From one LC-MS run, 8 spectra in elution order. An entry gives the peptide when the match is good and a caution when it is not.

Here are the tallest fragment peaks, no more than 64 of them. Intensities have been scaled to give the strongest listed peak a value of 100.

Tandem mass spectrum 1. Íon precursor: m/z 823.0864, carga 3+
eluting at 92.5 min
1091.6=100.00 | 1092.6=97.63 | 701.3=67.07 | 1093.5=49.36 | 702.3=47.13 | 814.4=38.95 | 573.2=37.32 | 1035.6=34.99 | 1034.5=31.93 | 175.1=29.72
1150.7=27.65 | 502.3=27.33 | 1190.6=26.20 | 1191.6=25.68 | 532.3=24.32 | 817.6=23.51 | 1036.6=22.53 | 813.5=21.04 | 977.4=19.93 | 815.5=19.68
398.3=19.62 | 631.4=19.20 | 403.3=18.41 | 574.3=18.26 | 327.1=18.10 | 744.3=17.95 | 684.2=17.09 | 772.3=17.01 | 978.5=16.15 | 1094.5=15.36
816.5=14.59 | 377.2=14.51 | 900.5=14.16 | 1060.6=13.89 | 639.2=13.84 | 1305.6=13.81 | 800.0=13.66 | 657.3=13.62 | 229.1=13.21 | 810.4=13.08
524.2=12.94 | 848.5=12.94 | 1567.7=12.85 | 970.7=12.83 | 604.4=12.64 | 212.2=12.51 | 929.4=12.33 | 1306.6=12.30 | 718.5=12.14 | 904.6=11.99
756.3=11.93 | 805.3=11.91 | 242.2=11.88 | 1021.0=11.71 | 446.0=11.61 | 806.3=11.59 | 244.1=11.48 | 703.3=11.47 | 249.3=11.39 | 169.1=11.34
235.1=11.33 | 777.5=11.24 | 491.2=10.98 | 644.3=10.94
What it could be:
1. APNDFNLKDFN[Deamidated]VGGYIQAVLDR (prob. 55%)
2. APNDFNLKDFNVGGYIQAVLDR via the M+1 peak (prob. 30%)
The 1 Da shift has two readings: isotope or deamidation.
Annotation for the first candidate:
1091.6=100.00 "y10" | 1092.6=97.63 "?" | 701.3=67.07 "y6" | 1093.5=49.36 "?" | 702.3=47.13 "?" | 814.4=38.95 "y7" | 573.2=37.32 "y5" | 1035.6=34.99 "y18(2+)" | 1034.5=31.93 "y9" | 175.1=29.72 "y1"
1150.7=27.65 "?" | 502.3=27.33 "y4" | 1190.6=26.20 "y11" | 1191.6=25.68 "?" | 532.3=24.32 "?" | 817.6=23.51 "?" | 1036.6=22.53 "?" | 813.5=21.04 "?" | 977.4=19.93 "y8" | 815.5=19.68 "y7+i"
398.3=19.62 "b4" | 631.4=19.20 "?" | 403.3=18.41 "y3" | 574.3=18.26 "y5+i" | 327.1=18.10 "?" | 744.3=17.95 "a7" | 684.2=17.09 "?" | 772.3=17.01 "b7" | 978.5=16.15 "?" | 1094.5=15.36 "?"
816.5=14.59 "?" | 377.2=14.51 "?" | 900.5=14.16 "b8" | 1060.6=13.89 "?" | 639.2=13.84 "b11(2+)" | 1305.6=13.81 "y12" | 800.0=13.66 "?" | 657.3=13.62 "?" | 229.1=13.21 "?" | 810.4=13.08 "?"
524.2=12.94 "?" | 848.5=12.94 "y15(2+)" | 1567.7=12.85 "y14" | 970.7=12.83 "?" | 604.4=12.64 "?" | 212.2=12.51 "?" | 929.4=12.33 "?" | 1306.6=12.30 "y12+i" | 718.5=12.14 "?" | 904.6=11.99 "?"
756.3=11.93 "?" | 805.3=11.91 "?" | 242.2=11.88 "?" | 1021.0=11.71 "?" | 446.0=11.61 "?" | 806.3=11.59 "?" | 244.1=11.48 "?" | 703.3=11.47 "?" | 249.3=11.39 "?" | 169.1=11.34 "b2"
235.1=11.33 "?" | 777.5=11.24 "?" | 491.2=10.98 "?" | 644.3=10.94 "y12-H2O(2+)"

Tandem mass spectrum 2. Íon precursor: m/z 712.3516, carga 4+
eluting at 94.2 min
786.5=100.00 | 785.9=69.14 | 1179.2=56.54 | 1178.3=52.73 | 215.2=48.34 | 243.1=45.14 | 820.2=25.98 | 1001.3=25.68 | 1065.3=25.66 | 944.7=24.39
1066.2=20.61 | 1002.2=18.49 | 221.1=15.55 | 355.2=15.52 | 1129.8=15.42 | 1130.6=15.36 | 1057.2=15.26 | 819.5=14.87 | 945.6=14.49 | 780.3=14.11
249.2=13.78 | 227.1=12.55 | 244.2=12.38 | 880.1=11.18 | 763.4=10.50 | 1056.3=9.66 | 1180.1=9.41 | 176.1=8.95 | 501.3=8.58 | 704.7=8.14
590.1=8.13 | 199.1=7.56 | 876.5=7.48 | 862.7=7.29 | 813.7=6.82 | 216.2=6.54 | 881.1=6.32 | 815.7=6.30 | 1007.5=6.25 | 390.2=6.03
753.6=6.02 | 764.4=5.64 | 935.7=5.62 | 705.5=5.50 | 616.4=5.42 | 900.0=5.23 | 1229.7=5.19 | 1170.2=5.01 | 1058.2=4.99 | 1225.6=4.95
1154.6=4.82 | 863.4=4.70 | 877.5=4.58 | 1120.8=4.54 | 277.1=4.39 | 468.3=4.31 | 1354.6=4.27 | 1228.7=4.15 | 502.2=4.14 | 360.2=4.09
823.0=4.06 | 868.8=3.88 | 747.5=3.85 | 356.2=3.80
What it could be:
1. IEFTPEQ[Deamidated]IEEFKEAFMLFDRTPK (prob. 50%)
2. IEFTPEQIEEFKEAFMLFDRTPK via the M+1 peak (prob. 40%)
The 1 Da shift has two readings: isotope or deamidation.
Source protein: Myosin light chain 3 (MYL3, P08590)
Protein positions: 44-66
Organism: Homo sapiens
Annotation for the first candidate:
786.5=100.00 "y19(3+)" | 785.9=69.14 "?" | 1179.2=56.54 "?" | 1178.3=52.73 "y19(2+)" | 215.2=48.34 "a2" | 243.1=45.14 "b2" | 820.2=25.98 "y20(3+)" | 1001.3=25.68 "y16(2+)" | 1065.3=25.66 "?" | 944.7=24.39 "y15(2+)"
1066.2=20.61 "?" | 1002.2=18.49 "?" | 221.1=15.55 "?" | 355.2=15.52 "?" | 1129.8=15.42 "?" | 1130.6=15.36 "?" | 1057.2=15.26 "?" | 819.5=14.87 "?" | 945.6=14.49 "?" | 780.3=14.11 "?"
249.2=13.78 "?" | 227.1=12.55 "y2-NH3" | 244.2=12.38 "?" | 880.1=11.18 "y14(2+)" | 763.4=10.50 "y6" | 1056.3=9.66 "?" | 1180.1=9.41 "?" | 176.1=8.95 "?" | 501.3=8.58 "y4" | 704.7=8.14 "?"
590.1=8.13 "?" | 199.1=7.56 "?" | 876.5=7.48 "y7" | 862.7=7.29 "?" | 813.7=6.82 "?" | 216.2=6.54 "?" | 881.1=6.32 "?" | 815.7=6.30 "y13(2+)" | 1007.5=6.25 "y8" | 390.2=6.03 "b3"
753.6=6.02 "?" | 764.4=5.64 "y6+i" | 935.7=5.62 "?" | 705.5=5.50 "?" | 616.4=5.42 "y5" | 900.0=5.23 "?" | 1229.7=5.19 "?" | 1170.2=5.01 "?" | 1058.2=4.99 "?" | 1225.6=4.95 "y10"
1154.6=4.82 "y9" | 863.4=4.70 "?" | 877.5=4.58 "y7+i" | 1120.8=4.54 "?" | 277.1=4.39 "?" | 468.3=4.31 "?" | 1354.6=4.27 "y11" | 1228.7=4.15 "?" | 502.2=4.14 "?" | 360.2=4.09 "?"
823.0=4.06 "?" | 868.8=3.88 "?" | 747.5=3.85 "?" | 356.2=3.80 "?"

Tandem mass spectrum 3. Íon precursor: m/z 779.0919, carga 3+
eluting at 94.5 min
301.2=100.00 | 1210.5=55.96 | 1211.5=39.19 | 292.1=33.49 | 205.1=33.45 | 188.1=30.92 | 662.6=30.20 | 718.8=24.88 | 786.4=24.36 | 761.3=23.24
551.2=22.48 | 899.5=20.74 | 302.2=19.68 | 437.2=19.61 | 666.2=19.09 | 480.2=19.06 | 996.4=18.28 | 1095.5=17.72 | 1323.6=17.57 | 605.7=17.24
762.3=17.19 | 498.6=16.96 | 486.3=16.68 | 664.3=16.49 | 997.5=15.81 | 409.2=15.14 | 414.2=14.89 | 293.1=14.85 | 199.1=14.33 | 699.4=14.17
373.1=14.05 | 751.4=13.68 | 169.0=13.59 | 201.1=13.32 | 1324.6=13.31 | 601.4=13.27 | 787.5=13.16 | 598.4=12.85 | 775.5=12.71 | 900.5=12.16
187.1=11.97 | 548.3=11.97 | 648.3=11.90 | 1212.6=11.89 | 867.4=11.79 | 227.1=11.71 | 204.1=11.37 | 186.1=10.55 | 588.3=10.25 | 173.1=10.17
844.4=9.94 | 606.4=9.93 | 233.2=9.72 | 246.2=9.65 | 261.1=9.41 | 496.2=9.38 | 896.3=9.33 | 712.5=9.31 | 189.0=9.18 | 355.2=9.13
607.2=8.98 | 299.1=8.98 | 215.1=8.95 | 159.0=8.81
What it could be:
1. LFAQQC[Trioxidation]KEVDILISTALIPGK (prob. 90%)
Theoretical neutral mass: 2334.2505 Da
Source protein: NAD(P) transhydrogenase, mitochondrial (NNT, Q13423)
Protein positions: 303-323
Organism: Homo sapiens
Annotation:
301.2=100.00 "y3" | 1210.5=55.96 "b10" | 1211.5=39.19 "b10+i" | 292.1=33.49 "?" | 205.1=33.45 "?" | 188.1=30.92 "?" | 662.6=30.20 "b11(2+)" | 718.8=24.88 "b12(2+)" | 786.4=24.36 "y8" | 761.3=23.24 "?"
551.2=22.48 "?" | 899.5=20.74 "y9" | 302.2=19.68 "?" | 437.2=19.61 "?" | 666.2=19.09 "?" | 480.2=19.06 "?" | 996.4=18.28 "b8" | 1095.5=17.72 "b9" | 1323.6=17.57 "b11" | 605.7=17.24 "b10(2+)"
762.3=17.19 "?" | 498.6=16.96 "?" | 486.3=16.68 "?" | 664.3=16.49 "?" | 997.5=15.81 "?" | 409.2=15.14 "?" | 414.2=14.89 "y4" | 293.1=14.85 "?" | 199.1=14.33 "?" | 699.4=14.17 "y7"
373.1=14.05 "?" | 751.4=13.68 "?" | 169.0=13.59 "?" | 201.1=13.32 "?" | 1324.6=13.31 "b11+i" | 601.4=13.27 "?" | 787.5=13.16 "y8+i" | 598.4=12.85 "y6" | 775.5=12.71 "b13(2+)" | 900.5=12.16 "y9+i"
187.1=11.97 "y2-NH3" | 548.3=11.97 "b9(2+)" | 648.3=11.90 "?" | 1212.6=11.89 "?" | 867.4=11.79 "b7" | 227.1=11.71 "?" | 204.1=11.37 "y2" | 186.1=10.55 "y2-H2O" | 588.3=10.25 "b5" | 173.1=10.17 "?"
844.4=9.94 "?" | 606.4=9.93 "?" | 233.2=9.72 "a2" | 246.2=9.65 "?" | 261.1=9.41 "b2" | 496.2=9.38 "?" | 896.3=9.33 "?" | 712.5=9.31 "?" | 189.0=9.18 "?" | 355.2=9.13 "?"
607.2=8.98 "?" | 299.1=8.98 "?" | 215.1=8.95 "?" | 159.0=8.81 "?"

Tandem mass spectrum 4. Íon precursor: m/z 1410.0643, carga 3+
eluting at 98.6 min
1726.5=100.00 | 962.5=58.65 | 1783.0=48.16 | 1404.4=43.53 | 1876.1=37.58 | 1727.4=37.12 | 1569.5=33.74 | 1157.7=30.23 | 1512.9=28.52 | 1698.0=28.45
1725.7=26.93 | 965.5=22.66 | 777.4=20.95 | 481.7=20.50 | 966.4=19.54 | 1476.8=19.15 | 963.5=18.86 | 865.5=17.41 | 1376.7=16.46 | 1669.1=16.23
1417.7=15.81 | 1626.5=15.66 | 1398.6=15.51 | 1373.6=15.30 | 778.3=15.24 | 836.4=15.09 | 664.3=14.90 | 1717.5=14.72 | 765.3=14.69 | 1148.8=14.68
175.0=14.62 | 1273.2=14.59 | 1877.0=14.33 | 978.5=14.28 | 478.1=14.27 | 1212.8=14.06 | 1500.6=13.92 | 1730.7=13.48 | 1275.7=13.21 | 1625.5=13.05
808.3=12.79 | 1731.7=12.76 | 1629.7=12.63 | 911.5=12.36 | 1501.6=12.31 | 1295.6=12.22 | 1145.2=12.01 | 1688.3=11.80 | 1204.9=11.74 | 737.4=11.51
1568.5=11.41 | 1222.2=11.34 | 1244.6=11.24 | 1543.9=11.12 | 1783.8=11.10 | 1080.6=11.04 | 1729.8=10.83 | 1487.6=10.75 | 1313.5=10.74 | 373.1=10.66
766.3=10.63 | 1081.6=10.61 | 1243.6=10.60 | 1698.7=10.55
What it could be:
1. KYSVWIGGSILASLSTFQQMWITKQ[Deamidated]EYDEAGPSIVHR via the M+1 peak (prob. 30%)
2. KYSVWIGGSILASLSTFQQ[Deamidated]MWITKQEYDEAGPSIVHR via the M+1 peak (prob. 25%)
3. KYSVWIGGSILASLSTFQQMWITKQEYDEAGPSIVHR via the M+2 peak (prob. 20%)
4. KYSVWIGGSILASLSTFQ[Deamidated]QMWITKQEYDEAGPSIVHR via the M+1 peak (prob. 15%)
The 1 Da shift has two readings: isotope or deamidation.
Source protein: Actin, alpha skeletal muscle (ACTA1, P68133)
Protein positions: 338-374
Organism: Homo sapiens
Annotation for the first candidate:
1726.5=100.00 "?" | 962.5=58.65 "?" | 1783.0=48.16 "?" | 1404.4=43.53 "?" | 1876.1=37.58 "?" | 1727.4=37.12 "?" | 1569.5=33.74 "?" | 1157.7=30.23 "?" | 1512.9=28.52 "?" | 1698.0=28.45 "?"
1725.7=26.93 "y31(2+)" | 965.5=22.66 "y9" | 777.4=20.95 "b6" | 481.7=20.50 "?" | 966.4=19.54 "?" | 1476.8=19.15 "y25(2+)" | 963.5=18.86 "?" | 865.5=17.41 "?" | 1376.7=16.46 "y23(2+)" | 1669.1=16.23 "y29(2+)"
1417.7=15.81 "?" | 1626.5=15.66 "?" | 1398.6=15.51 "?" | 1373.6=15.30 "?" | 778.3=15.24 "?" | 836.4=15.09 "y8" | 664.3=14.90 "b5" | 1717.5=14.72 "?" | 765.3=14.69 "y7" | 1148.8=14.68 "?"
175.0=14.62 "y1" | 1273.2=14.59 "b34(3+)" | 1877.0=14.33 "?" | 978.5=14.28 "b9" | 478.1=14.27 "b4" | 1212.8=14.06 "?" | 1500.6=13.92 "?" | 1730.7=13.48 "y15" | 1275.7=13.21 "b12" | 1625.5=13.05 "y28(2+)"
808.3=12.79 "?" | 1731.7=12.76 "y15+i" | 1629.7=12.63 "y14" | 911.5=12.36 "?" | 1501.6=12.31 "?" | 1295.6=12.22 "?" | 1145.2=12.01 "y19(2+)" | 1688.3=11.80 "?" | 1204.9=11.74 "b11" | 737.4=11.51 "?"
1568.5=11.41 "?" | 1222.2=11.34 "?" | 1244.6=11.24 "?" | 1543.9=11.12 "?" | 1783.8=11.10 "?" | 1080.6=11.04 "y10" | 1729.8=10.83 "?" | 1487.6=10.75 "?" | 1313.5=10.74 "?" | 373.1=10.66 "?"
766.3=10.63 "?" | 1081.6=10.61 "?" | 1243.6=10.60 "y11" | 1698.7=10.55 "?"

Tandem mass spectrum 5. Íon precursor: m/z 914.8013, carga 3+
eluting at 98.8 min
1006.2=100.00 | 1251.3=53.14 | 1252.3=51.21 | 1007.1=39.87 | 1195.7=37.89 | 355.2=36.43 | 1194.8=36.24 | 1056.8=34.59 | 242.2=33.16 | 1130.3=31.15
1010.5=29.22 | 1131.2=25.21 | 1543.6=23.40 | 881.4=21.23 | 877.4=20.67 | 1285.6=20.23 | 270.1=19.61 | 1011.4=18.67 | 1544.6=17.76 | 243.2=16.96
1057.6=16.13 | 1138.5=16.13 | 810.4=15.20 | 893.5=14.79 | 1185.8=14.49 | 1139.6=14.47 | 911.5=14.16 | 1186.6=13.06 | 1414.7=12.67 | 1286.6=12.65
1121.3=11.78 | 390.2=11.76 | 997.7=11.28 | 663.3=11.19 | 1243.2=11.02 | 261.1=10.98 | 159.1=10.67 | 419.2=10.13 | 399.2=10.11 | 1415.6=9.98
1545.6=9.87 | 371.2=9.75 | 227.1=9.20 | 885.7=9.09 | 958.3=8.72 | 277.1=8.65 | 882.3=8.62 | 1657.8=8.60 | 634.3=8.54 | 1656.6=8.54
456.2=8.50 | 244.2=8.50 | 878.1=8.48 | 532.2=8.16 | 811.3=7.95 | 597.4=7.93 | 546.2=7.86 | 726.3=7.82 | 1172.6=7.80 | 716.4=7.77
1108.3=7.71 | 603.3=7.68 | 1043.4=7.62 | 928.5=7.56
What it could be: not identified

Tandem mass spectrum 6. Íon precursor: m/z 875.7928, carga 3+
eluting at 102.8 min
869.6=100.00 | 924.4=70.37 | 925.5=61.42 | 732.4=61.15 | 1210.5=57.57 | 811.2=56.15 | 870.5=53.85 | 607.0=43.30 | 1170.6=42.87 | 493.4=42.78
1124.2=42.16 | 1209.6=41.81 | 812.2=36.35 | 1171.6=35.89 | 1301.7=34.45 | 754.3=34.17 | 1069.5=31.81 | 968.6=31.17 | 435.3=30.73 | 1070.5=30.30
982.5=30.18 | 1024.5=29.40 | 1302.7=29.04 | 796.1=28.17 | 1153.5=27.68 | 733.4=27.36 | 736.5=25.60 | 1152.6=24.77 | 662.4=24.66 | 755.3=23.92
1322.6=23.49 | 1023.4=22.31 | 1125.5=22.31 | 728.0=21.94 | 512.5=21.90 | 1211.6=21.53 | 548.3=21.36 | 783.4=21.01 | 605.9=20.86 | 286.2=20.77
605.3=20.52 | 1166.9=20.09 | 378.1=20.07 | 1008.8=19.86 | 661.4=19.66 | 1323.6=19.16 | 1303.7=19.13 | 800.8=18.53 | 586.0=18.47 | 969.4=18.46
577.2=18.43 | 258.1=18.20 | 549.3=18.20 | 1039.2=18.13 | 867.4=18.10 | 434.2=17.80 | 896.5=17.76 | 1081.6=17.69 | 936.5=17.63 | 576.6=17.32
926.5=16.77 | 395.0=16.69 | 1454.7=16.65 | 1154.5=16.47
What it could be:
1. VIHDNFGIVE[Methyl]GLM[Oxidation]TTVHAITATQK (prob. 35%)
Annotation:
869.6=100.00 "y8" | 924.4=70.37 "?" | 925.5=61.42 "?" | 732.4=61.15 "y7" | 1210.5=57.57 "?" | 811.2=56.15 "?" | 870.5=53.85 "y8+i" | 607.0=43.30 "?" | 1170.6=42.87 "y11" | 493.4=42.78 "?"
1124.2=42.16 "?" | 1209.6=41.81 "?" | 812.2=36.35 "?" | 1171.6=35.89 "y11+i" | 1301.7=34.45 "?" | 754.3=34.17 "?" | 1069.5=31.81 "y10" | 968.6=31.17 "y9" | 435.3=30.73 "y8(2+)" | 1070.5=30.30 "?"
982.5=30.18 "?" | 1024.5=29.40 "y19(2+)" | 1302.7=29.04 "?" | 796.1=28.17 "?" | 1153.5=27.68 "y11-NH3" | 733.4=27.36 "y7+i" | 736.5=25.60 "?" | 1152.6=24.77 "y11-H2O" | 662.4=24.66 "?" | 755.3=23.92 "?"
1322.6=23.49 "?" | 1023.4=22.31 "?" | 1125.5=22.31 "b21(2+)" | 728.0=21.94 "?" | 512.5=21.90 "?" | 1211.6=21.53 "?" | 548.3=21.36 "y5" | 783.4=21.01 "b7" | 605.9=20.86 "?" | 286.2=20.77 "?"
605.3=20.52 "?" | 1166.9=20.09 "?" | 378.1=20.07 "?" | 1008.8=19.86 "?" | 661.4=19.66 "y6" | 1323.6=19.16 "?" | 1303.7=19.13 "?" | 800.8=18.53 "?" | 586.0=18.47 "y11(2+)" | 969.4=18.46 "y9+i"
577.2=18.43 "?" | 258.1=18.20 "y2-NH3" | 549.3=18.20 "?" | 1039.2=18.13 "?" | 867.4=18.10 "?" | 434.2=17.80 "?" | 896.5=17.76 "b8" | 1081.6=17.69 "?" | 936.5=17.63 "?" | 576.6=17.32 "?"
926.5=16.77 "?" | 395.0=16.69 "?" | 1454.7=16.65 "?" | 1154.5=16.47 "y11-NH3+i"

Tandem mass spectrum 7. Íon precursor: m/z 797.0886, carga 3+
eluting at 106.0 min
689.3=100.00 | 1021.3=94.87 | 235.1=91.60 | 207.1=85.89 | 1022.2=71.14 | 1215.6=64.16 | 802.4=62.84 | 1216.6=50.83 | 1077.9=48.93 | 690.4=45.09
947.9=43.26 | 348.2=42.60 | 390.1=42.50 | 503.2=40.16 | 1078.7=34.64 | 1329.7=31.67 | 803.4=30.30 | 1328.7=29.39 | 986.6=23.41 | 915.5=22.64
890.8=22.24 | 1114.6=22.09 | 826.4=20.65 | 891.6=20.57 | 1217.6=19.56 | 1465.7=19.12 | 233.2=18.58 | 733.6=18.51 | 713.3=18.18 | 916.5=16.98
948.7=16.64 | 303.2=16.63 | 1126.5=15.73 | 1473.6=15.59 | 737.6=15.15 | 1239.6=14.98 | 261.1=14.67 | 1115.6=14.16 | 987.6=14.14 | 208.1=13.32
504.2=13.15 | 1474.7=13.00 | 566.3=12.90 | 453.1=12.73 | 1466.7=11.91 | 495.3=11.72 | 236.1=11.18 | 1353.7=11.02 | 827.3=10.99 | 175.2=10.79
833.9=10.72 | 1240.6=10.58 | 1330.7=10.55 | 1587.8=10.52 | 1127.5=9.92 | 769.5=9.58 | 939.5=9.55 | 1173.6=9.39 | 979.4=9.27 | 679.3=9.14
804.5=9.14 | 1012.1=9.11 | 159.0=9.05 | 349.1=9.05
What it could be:
1. AYIFIDEAHITQ[Deamidated]ALIWLSQR (prob. 90%)
Theoretical neutral mass: 2388.2478 Da
Source protein: Alpha-2-macroglobulin (A2M, P01023)
Protein positions: 1054-1073
Organism: Homo sapiens
Annotation:
689.3=100.00 "y5" | 1021.3=94.87 "y17(2+)" | 235.1=91.60 "b2" | 207.1=85.89 "a2" | 1022.2=71.14 "?" | 1215.6=64.16 "?" | 802.4=62.84 "y6" | 1216.6=50.83 "?" | 1077.9=48.93 "y18(2+)" | 690.4=45.09 "y5+i"
947.9=43.26 "y16(2+)" | 348.2=42.60 "b3" | 390.1=42.50 "y3" | 503.2=40.16 "y4" | 1078.7=34.64 "?" | 1329.7=31.67 "y11" | 803.4=30.30 "y6+i" | 1328.7=29.39 "?" | 986.6=23.41 "y8" | 915.5=22.64 "y7"
890.8=22.24 "?" | 1114.6=22.09 "?" | 826.4=20.65 "?" | 891.6=20.57 "?" | 1217.6=19.56 "?" | 1465.7=19.12 "?" | 233.2=18.58 "?" | 733.6=18.51 "?" | 713.3=18.18 "?" | 916.5=16.98 "y7+i"
948.7=16.64 "?" | 303.2=16.63 "y2" | 1126.5=15.73 "?" | 1473.6=15.59 "?" | 737.6=15.15 "?" | 1239.6=14.98 "?" | 261.1=14.67 "?" | 1115.6=14.16 "y9" | 987.6=14.14 "y8+i" | 208.1=13.32 "?"
504.2=13.15 "y4+i" | 1474.7=13.00 "?" | 566.3=12.90 "?" | 453.1=12.73 "?" | 1466.7=11.91 "?" | 495.3=11.72 "b4" | 236.1=11.18 "?" | 1353.7=11.02 "?" | 827.3=10.99 "?" | 175.2=10.79 "y1"
833.9=10.72 "y14(2+)" | 1240.6=10.58 "?" | 1330.7=10.55 "y11+i" | 1587.8=10.52 "b14" | 1127.5=9.92 "?" | 769.5=9.58 "y13(2+)" | 939.5=9.55 "?" | 1173.6=9.39 "b10" | 979.4=9.27 "?" | 679.3=9.14 "?"
804.5=9.14 "?" | 1012.1=9.11 "?" | 159.0=9.05 "immonium W" | 349.1=9.05 "?"

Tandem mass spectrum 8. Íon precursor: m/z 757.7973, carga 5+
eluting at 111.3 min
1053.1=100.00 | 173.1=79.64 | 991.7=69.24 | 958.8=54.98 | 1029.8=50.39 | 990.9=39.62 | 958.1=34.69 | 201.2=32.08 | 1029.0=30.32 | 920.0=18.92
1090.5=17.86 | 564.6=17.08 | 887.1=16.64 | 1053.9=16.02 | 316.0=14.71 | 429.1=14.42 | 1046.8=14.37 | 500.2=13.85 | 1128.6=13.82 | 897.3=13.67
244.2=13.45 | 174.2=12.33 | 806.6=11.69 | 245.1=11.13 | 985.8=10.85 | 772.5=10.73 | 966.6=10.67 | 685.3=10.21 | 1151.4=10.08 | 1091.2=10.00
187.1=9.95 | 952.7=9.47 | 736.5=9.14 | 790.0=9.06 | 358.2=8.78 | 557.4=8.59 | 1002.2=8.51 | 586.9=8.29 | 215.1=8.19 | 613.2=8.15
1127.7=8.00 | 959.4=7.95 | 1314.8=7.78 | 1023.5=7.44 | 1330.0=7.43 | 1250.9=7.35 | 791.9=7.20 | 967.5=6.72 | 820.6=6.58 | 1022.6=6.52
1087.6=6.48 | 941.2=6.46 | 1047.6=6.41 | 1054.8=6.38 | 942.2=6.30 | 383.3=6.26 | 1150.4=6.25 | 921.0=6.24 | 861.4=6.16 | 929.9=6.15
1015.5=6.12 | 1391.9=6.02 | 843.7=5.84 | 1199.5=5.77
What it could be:
1. SLADELALVDVLEDKLKGEMMDLQHGSLFLQ[Deamidated]TPK (prob. 45%)
2. SLADELALVDVLEDKLKGEMMDLQHGSLFLQTPK via the M+1 peak (prob. 40%)
The 1 Da shift has two readings: isotope or deamidation.
Source protein: L-lactate dehydrogenase B chain (LDHB, P07195)
Protein positions: 44-77
Organism: Homo sapiens
Annotation for the first candidate:
1053.1=100.00 "y28(3+)" | 173.1=79.64 "a2 or y3(2+)" | 991.7=69.24 "y9" | 958.8=54.98 "y25(3+)" | 1029.8=50.39 "?" | 990.9=39.62 "?" | 958.1=34.69 "y17-H2O(2+)" | 201.2=32.08 "b2" | 1029.0=30.32 "?" | 920.0=18.92 "?"
1090.5=17.86 "?" | 564.6=17.08 "?" | 887.1=16.64 "?" | 1053.9=16.02 "?" | 316.0=14.71 "?" | 429.1=14.42 "?" | 1046.8=14.37 "?" | 500.2=13.85 "?" | 1128.6=13.82 "y10" | 897.3=13.67 "?"
244.2=13.45 "y2" | 174.2=12.33 "?" | 806.6=11.69 "b15(2+) or y21(3+)" | 245.1=11.13 "?" | 985.8=10.85 "?" | 772.5=10.73 "?" | 966.6=10.67 "?" | 685.3=10.21 "y12(2+) or b13(2+)" | 1151.4=10.08 "b21(2+)" | 1091.2=10.00 "?"
187.1=9.95 "?" | 952.7=9.47 "?" | 736.5=9.14 "?" | 790.0=9.06 "?" | 358.2=8.78 "?" | 557.4=8.59 "?" | 1002.2=8.51 "?" | 586.9=8.29 "?" | 215.1=8.19 "?" | 613.2=8.15 "?"
1127.7=8.00 "?" | 959.4=7.95 "?" | 1314.8=7.78 "?" | 1023.5=7.44 "?" | 1330.0=7.43 "y23(2+)" | 1250.9=7.35 "?" | 791.9=7.20 "?" | 967.5=6.72 "?" | 820.6=6.58 "?" | 1022.6=6.52 "?"
1087.6=6.48 "y19(2+)" | 941.2=6.46 "?" | 1047.6=6.41 "?" | 1054.8=6.38 "?" | 942.2=6.30 "?" | 383.3=6.26 "?" | 1150.4=6.25 "?" | 921.0=6.24 "?" | 861.4=6.16 "?" | 929.9=6.15 "?"
1015.5=6.12 "?" | 1391.9=6.02 "?" | 843.7=5.84 "?" | 1199.5=5.77 "?"

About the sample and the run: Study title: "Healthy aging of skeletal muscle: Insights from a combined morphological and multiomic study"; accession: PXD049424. Sample origin: Homo sapiens. Sample conditions: material: skeletal muscle biopsy; clinical group: healthy (no neuromuscular disorder); extract: whole tissue protein lysate, tryptic digest. enzyme=trypsin. Run on Orbitrap Fusion Lumos, fragmented with HCD. The fragment scans are low resolution (about ±0.5 m/z).